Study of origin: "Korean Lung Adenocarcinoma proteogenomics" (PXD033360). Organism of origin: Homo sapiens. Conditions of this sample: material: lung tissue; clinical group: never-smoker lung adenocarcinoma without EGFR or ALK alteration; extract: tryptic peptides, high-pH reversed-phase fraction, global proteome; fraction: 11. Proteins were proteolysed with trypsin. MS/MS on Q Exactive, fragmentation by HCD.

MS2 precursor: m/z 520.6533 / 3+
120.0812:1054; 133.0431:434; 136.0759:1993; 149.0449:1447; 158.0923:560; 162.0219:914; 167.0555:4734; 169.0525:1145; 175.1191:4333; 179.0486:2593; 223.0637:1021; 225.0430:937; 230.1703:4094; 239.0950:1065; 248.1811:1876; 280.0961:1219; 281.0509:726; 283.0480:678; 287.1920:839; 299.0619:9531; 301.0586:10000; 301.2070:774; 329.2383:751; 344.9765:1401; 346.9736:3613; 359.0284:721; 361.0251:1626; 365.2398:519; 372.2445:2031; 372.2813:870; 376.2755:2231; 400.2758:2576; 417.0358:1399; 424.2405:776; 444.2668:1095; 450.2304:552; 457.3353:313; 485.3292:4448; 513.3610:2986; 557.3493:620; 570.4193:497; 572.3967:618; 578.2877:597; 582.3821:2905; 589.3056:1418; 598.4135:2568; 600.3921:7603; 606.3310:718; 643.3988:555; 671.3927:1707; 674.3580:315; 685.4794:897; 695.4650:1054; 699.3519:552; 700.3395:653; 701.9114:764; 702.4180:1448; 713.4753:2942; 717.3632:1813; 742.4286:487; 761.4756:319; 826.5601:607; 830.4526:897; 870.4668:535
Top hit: (tmt)-GILSLIQSSTRR
Match confidence: high
Share of listed intensity explained: 34%
Protein match: Mitochondrial fission factor (MFF, Q9GZY8)
Species: Homo sapiens
Residues whose order the peaks leave open: S8-R11
Annotated peaks:
120.0812:1054 n/a; 133.0431:434 n/a; 136.0759:1993 n/a; 149.0449:1447 n/a; 158.0923:560 y1-NH3; 162.0219:914 n/a; 167.0555:4734 n/a; 169.0525:1145 n/a; 175.1191:4333 y1; 179.0486:2593 n/a; 223.0637:1021 n/a; 225.0430:937 n/a; 230.1703:4094 whole tag; 239.0950:1065 n/a; 248.1811:1876 n/a; 280.0961:1219 n/a; 281.0509:726 n/a; 283.0480:678 n/a; 287.1920:839 b1; 299.0619:9531 n/a; 301.0586:10000 n/a; 301.2070:774 n/a; 329.2383:751 n/a; 344.9765:1401 n/a; 346.9736:3613 n/a; 359.0284:721 n/a; 361.0251:1626 n/a; 365.2398:519 n/a; 372.2445:2031 n/a; 372.2813:870 a2; 376.2755:2231 n/a; 400.2758:2576 b2; 417.0358:1399 n/a; 424.2405:776 y7 2+; 444.2668:1095 n/a; 450.2304:552 n/a; 457.3353:313 n/a; 485.3292:4448 n/a; 513.3610:2986 b3; 557.3493:620 n/a; 570.4193:497 n/a; 572.3967:618 a4; 578.2877:597 n/a; 582.3821:2905 b4-H2O; 589.3056:1418 y5-NH3; 598.4135:2568 n/a; 600.3921:7603 b4; 606.3310:718 y5; 643.3988:555 n/a; 671.3927:1707 n/a; 674.3580:315 n/a; 685.4794:897 a5; 695.4650:1054 b5-H2O; 699.3519:552 n/a; 700.3395:653 n/a; 701.9114:764 n/a; 702.4180:1448 n/a; 713.4753:2942 b5; 717.3632:1813 y6-NH3; 742.4286:487 n/a; 761.4756:319 n/a; 826.5601:607 b6; 830.4526:897 y7-NH3; 870.4668:535 n/a